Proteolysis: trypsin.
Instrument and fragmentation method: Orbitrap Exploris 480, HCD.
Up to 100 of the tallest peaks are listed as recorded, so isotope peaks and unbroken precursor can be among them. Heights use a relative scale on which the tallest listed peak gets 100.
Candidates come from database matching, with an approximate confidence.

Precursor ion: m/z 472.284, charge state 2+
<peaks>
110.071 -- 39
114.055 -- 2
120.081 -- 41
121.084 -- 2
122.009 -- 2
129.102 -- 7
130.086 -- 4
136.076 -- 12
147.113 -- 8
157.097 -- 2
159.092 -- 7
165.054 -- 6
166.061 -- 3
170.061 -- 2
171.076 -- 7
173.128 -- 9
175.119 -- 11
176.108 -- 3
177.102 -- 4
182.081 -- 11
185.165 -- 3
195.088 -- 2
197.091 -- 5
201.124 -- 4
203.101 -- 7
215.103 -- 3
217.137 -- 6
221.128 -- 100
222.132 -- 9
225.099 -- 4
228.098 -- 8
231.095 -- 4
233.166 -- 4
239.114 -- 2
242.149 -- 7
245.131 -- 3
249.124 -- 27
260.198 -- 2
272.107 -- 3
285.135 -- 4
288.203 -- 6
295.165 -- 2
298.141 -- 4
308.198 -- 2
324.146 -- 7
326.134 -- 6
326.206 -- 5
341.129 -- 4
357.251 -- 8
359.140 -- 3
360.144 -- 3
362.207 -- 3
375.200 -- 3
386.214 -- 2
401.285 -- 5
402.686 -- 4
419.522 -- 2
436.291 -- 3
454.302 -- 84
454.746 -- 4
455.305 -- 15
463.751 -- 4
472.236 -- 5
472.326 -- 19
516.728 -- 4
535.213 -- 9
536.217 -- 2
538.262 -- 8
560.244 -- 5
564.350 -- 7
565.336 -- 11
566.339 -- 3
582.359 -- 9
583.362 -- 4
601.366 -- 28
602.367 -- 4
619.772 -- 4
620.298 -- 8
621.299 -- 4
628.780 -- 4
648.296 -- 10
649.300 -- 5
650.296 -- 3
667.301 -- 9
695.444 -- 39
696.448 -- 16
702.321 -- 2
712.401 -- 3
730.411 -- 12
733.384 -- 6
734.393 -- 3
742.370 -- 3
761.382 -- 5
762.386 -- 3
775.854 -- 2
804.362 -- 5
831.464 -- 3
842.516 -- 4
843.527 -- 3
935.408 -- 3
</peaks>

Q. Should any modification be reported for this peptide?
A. Nope.

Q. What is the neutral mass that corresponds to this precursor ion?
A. Multiplying (m/z − 1.00728) by 2 gives a neutral mass of 942.553 Da.

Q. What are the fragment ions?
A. 147.113 y1 +K; 260.198 y2 +L; 357.251 y3 +P; 454.302 y4 +P; 582.359 y5 +Q; 695.444 y6 +L; 842.516 y7 +F; 249.124 b2 +TF; 362.207 b3 +L; 129.102 y1-H2O; 130.086 y1-NH3; 436.291 y4-H2O; 565.336 y5-NH3; 221.128 a2; 242.149 int LQ; 308.198 int PPL; 120.081 F immonium; 121.084 F immonium M+1; 222.132 a2 M+1; 455.305 y4 M+1; 566.339 y5-NH3 M+1; 583.362 y5 M+1; 696.448 y6 M+1

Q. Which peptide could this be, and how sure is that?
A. TFLQPPLK 0.99

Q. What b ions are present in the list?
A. b2 and b3.